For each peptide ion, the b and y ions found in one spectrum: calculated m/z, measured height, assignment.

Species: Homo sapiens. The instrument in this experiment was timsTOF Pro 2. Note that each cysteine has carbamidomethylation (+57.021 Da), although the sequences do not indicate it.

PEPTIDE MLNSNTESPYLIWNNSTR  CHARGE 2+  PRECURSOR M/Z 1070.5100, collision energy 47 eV
	m/z:359.175; I:61; assignment:b3+
	m/z:363.199; I:84; assignment:y3+
	m/z:446.207; I:44; assignment:b4+
	m/z:477.242; I:75; assignment:y4+
	m/z:560.250; I:48; assignment:b5+
	m/z:591.284; I:36; assignment:y5+
	m/z:661.297; I:17; assignment:b6+
	m/z:777.364; I:100; assignment:y6+
	m/z:790.340; I:36; assignment:b7+
	m/z:877.372; I:43; assignment:b8+
	m/z:890.448; I:13; assignment:y7+
	m/z:1003.532; I:46; assignment:y8+
	m/z:1137.488; I:30; assignment:b10+
	m/z:1250.572; I:47; assignment:b11+
	m/z:1263.648; I:61; assignment:y10+
	m/z:1350.680; I:67; assignment:y11+
	m/z:1363.656; I:59; assignment:b12+
	m/z:1580.770; I:28; assignment:y13+

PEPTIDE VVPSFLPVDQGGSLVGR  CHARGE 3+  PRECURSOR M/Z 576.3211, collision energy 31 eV
	m/z:444.293; I:36; assignment:y4+
	m/z:542.791; I:46; assignment:y11++
	m/z:588.346; I:36; assignment:y6+
	m/z:643.381; I:21; assignment:b6+
	m/z:645.368; I:100; assignment:y7+
	m/z:773.426; I:54; assignment:y8+
	m/z:888.453; I:14; assignment:y9+
	m/z:987.522; I:24; assignment:y10+
	m/z:1084.575; I:38; assignment:y11+

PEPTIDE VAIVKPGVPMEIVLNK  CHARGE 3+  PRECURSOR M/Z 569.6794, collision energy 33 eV
	m/z:261.156; I:33; assignment:y2+
	m/z:284.197; I:35; assignment:b3+
	m/z:374.240; I:27; assignment:y3+
	m/z:383.265; I:43; assignment:b4+
	m/z:423.741; I:39; assignment:y7++
	m/z:431.281; I:19; assignment:b9++
	m/z:472.268; I:80; assignment:y8++
	m/z:473.308; I:69; assignment:y4+
	m/z:511.360; I:26; assignment:b5+
	m/z:521.802; I:25; assignment:y9++
	m/z:586.392; I:55; assignment:y5+
	m/z:598.839; I:73; assignment:y11++
	m/z:608.413; I:25; assignment:b6+
	m/z:662.886; I:35; assignment:y12++
	m/z:665.434; I:100; assignment:b7+
	m/z:712.421; I:24; assignment:y13++
	m/z:715.435; I:73; assignment:y6+
	m/z:764.503; I:49; assignment:b8+
	m/z:768.963; I:35; assignment:y14++
	m/z:804.481; I:86; assignment:y15++
	m/z:846.475; I:34; assignment:y7+
	m/z:943.528; I:45; assignment:y8+
	m/z:992.596; I:10; assignment:b10+
	m/z:1042.597; I:13; assignment:y9+
	m/z:1099.618; I:5; assignment:y10+
	m/z:1121.639; I:16; assignment:b11+
	m/z:1196.671; I:37; assignment:y11+
	m/z:1234.723; I:11; assignment:b12+